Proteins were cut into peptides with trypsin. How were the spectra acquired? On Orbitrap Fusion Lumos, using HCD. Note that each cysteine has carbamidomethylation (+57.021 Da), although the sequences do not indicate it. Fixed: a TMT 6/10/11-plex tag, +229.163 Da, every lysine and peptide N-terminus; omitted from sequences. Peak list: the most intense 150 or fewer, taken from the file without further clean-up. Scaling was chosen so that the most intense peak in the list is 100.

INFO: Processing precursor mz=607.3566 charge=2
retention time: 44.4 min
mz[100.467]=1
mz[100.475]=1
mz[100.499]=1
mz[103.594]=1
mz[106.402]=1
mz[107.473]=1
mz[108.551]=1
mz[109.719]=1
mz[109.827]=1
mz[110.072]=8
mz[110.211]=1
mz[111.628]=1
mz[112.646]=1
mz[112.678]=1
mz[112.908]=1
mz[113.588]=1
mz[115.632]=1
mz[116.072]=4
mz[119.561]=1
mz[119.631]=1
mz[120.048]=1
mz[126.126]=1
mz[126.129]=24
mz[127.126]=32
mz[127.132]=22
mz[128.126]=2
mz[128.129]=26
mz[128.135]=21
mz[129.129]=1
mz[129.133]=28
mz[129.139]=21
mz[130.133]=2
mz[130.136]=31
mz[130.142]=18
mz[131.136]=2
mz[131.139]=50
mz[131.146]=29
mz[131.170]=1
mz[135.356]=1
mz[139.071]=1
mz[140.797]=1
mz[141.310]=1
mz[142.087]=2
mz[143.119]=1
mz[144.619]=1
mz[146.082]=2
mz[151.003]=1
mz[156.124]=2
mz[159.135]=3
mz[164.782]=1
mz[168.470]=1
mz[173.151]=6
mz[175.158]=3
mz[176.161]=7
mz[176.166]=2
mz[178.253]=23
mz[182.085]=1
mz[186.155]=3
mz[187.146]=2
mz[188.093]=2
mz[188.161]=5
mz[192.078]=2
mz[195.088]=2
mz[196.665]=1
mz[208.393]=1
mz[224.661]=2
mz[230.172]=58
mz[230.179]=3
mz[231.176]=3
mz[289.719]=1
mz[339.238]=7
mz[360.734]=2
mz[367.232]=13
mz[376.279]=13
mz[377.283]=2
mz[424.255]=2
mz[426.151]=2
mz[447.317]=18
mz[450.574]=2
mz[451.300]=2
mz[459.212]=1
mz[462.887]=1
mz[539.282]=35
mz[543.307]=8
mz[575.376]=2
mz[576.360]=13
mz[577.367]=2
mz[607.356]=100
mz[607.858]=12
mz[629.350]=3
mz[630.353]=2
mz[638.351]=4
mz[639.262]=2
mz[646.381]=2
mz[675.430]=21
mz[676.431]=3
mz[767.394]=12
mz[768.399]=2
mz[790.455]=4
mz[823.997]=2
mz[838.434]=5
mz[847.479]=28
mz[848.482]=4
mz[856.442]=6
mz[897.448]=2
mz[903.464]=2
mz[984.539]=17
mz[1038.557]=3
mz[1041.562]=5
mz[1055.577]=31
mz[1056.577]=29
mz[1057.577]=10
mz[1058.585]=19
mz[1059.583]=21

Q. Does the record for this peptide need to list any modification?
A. No modifications to list.

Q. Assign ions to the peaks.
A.
y1 376.279
y2 447.317
y3 576.360
y4 675.430
y5 790.455
y6 847.479
b1 367.232
b2 424.255
b3 539.282
b4 638.351
b5 767.394
b6 838.434
a1 339.238
prec^2 607.356
immonium H 110.072
intact tag 230.172
reporter 126.126
reporter 126.129
reporter 127.126
reporter 127.132
reporter 128.126
reporter 128.129
reporter 128.135
reporter 129.129
reporter 129.133
reporter 129.139
reporter 130.133
reporter 130.136
reporter 130.142
reporter 131.136
reporter 131.139
reporter 131.146
intact tag isotope 231.176
y1 isotope 377.283
y3 isotope 577.367
prec^2 isotope 607.858
y4 isotope 676.431
b5 isotope 768.399
y6 isotope 848.482

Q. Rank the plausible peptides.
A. HGDVEAK (secure)

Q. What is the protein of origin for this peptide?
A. Ribonuclease Y (rny, Q24W62), residues 411 to 417.